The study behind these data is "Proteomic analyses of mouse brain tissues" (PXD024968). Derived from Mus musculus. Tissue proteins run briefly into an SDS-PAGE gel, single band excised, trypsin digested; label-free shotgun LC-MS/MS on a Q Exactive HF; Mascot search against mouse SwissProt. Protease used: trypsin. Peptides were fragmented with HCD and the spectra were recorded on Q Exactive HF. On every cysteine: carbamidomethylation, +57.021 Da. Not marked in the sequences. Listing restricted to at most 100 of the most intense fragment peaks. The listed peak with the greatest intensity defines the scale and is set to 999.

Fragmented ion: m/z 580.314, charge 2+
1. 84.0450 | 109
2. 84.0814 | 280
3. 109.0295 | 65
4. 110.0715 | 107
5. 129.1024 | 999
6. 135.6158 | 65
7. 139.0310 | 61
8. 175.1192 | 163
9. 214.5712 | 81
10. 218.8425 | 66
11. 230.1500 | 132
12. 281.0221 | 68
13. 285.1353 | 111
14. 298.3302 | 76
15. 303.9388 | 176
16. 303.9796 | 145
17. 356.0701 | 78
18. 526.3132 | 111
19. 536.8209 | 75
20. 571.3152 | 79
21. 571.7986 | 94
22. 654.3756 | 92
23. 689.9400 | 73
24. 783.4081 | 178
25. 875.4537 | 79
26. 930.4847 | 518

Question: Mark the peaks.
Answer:
175.1192,y1
526.3132,y4
654.3756,y5
783.4081,y6
930.4847,y7
230.1500,b2
571.3152,prec-H2O^2+
571.7986,prec-NH3^2+
84.0450,immonium E-H2O
84.0814,immonium K-NH3
110.0715,immonium H

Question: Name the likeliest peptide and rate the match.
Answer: TKFEQHTIR [very high, 99%]

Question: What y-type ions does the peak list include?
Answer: y1, y4, y5, y6 and y7.

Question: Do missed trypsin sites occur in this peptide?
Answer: The peptide has 1, after K2.